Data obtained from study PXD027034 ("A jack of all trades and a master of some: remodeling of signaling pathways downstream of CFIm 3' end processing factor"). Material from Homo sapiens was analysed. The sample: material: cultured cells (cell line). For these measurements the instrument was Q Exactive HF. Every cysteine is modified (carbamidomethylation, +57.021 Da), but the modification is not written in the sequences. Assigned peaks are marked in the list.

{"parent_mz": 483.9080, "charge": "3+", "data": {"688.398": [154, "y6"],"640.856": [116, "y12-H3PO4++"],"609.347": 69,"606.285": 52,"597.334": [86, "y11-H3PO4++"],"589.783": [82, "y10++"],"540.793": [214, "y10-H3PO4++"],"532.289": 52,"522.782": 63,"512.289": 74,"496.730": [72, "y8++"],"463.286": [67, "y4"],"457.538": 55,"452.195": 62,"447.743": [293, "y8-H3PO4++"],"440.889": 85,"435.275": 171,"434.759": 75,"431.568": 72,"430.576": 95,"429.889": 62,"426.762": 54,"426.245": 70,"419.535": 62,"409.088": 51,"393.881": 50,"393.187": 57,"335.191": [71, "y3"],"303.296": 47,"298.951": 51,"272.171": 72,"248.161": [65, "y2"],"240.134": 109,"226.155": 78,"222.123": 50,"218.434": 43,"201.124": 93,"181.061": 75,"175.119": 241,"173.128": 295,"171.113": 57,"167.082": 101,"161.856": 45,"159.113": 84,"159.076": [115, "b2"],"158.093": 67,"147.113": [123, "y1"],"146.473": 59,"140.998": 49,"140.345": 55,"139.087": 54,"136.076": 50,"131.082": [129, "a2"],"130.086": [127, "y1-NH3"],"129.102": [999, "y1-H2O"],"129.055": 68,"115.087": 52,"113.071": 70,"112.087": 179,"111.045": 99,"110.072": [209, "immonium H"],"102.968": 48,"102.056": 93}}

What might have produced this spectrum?
ASISVHS[+79.9663]PQKSTK, near certain